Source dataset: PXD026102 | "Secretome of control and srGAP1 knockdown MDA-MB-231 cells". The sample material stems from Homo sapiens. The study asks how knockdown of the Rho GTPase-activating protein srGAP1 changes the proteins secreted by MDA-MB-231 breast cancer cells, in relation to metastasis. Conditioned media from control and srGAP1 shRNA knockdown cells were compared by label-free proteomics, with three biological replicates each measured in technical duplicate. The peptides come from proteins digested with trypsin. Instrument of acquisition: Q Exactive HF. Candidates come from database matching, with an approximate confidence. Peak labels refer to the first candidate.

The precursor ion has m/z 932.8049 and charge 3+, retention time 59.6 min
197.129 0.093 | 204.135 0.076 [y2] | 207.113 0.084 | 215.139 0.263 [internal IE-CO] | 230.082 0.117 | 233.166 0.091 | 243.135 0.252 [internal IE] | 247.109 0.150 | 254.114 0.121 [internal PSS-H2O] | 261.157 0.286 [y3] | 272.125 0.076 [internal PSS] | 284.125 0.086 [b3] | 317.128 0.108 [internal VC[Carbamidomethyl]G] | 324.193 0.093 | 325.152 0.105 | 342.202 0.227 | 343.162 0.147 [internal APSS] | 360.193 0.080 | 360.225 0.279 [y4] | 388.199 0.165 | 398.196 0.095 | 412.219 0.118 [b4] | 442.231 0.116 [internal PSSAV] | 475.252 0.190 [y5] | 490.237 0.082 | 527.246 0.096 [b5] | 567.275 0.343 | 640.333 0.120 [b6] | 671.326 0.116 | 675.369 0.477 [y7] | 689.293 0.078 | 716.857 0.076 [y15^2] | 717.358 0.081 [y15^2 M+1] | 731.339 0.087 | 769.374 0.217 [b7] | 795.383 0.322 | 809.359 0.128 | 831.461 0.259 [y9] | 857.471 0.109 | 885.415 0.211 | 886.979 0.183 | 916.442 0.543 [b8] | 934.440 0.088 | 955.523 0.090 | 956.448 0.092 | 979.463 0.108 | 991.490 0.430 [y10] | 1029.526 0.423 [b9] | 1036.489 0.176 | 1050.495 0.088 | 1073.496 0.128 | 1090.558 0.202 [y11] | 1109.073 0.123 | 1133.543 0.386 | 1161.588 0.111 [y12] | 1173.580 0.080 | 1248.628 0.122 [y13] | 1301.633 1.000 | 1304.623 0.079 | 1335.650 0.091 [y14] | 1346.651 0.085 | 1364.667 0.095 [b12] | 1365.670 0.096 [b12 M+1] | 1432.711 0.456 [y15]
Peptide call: GPEKDIEFIYTAPSSAVC[Carbamidomethyl]GVSLDVGGK
Match probability: 99%
Competing matches: none in contention
Molecular formula: C123H194N30O42S; Mass error: +8.6 ppm; Explained intensity: 52%; Bond coverage: 19 of 26; Source protein: Metalloproteinase inhibitor 2 (TIMP2, P16035); Location: 81-107; Taxon: Homo sapiens; Observed mass: 2795.393 Da